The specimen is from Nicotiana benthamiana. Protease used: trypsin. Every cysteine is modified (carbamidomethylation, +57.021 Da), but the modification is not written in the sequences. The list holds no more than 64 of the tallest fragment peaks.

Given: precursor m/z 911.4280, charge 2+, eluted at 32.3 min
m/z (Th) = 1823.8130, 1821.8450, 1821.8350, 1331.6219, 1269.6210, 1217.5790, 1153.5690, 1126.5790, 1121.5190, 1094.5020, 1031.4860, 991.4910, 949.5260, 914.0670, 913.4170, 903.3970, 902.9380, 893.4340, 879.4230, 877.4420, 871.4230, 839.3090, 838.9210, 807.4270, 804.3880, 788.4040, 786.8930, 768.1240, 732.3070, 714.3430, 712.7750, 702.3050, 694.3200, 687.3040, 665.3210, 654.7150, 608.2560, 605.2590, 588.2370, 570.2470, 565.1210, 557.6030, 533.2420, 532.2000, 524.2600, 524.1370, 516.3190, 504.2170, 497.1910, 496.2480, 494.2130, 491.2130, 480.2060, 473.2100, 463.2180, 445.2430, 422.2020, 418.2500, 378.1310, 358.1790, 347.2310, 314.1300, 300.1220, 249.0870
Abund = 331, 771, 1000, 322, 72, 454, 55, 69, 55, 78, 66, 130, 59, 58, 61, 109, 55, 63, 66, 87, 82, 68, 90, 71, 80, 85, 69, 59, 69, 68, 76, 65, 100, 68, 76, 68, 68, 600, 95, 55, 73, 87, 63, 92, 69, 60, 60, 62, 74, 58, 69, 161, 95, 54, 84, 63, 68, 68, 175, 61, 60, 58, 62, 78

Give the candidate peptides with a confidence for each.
{"TM[Oxidation]EINPENAIM[Oxidation]EELR": "99%"}

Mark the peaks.
y7 877.4420
y8 991.4910
y8(2+) 496.2480
y10 1217.5790
y11 1331.6219
b2 249.0870
b3 378.1310
b4 491.2130
b5 605.2590
b6 702.3050
y6-H2O 788.4040
y12-NH3(2+) 714.3430
b4-H2O 473.2100
b5-NH3 588.2370
a4 463.2180
parent-CH4SO(2+) 879.4230
parent 1821.8350